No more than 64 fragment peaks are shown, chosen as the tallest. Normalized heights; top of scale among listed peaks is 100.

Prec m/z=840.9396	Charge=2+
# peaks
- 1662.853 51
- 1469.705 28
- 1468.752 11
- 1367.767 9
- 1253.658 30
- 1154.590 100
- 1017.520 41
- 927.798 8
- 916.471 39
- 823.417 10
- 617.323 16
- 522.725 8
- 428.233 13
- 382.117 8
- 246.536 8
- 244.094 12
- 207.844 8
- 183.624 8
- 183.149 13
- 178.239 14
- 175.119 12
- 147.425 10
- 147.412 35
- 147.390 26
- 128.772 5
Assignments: 175.119 (y1 +R); 617.323 (y5); 916.471 (y8 +ALD); 1017.520 (y9 +T); 1154.590 (y10 +H); 1253.658 (y11 +V); 428.233 (b3 +QWL)
Possible sequences:
1) QWLVHTALDALEER, probable, 90%
Mods: none
Elemental formula: C75H117N21O23
Theoretical neutral mass: 1679.8631 Da
Mass error: +0.9 ppm
Bonds covered: 6 of 13
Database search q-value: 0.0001
Neutral mass: 1679.865 Da

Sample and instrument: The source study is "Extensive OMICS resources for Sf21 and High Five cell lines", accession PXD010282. The study covers Spodoptera frugiperda and Trichoplusia ni. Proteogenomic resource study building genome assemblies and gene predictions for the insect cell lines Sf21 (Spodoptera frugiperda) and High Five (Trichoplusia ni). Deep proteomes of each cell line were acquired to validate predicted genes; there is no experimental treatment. Sample conditions: strain: High Five; material: cells; extract: tryptic peptides, high pH reversed-phase prefractionated; method: MaxQuant Andromeda peak list, HCD FTMS. Cleaved with trypsin. Processing: isotope clusters collapsed and converted to charge 1; other peaks left as measured.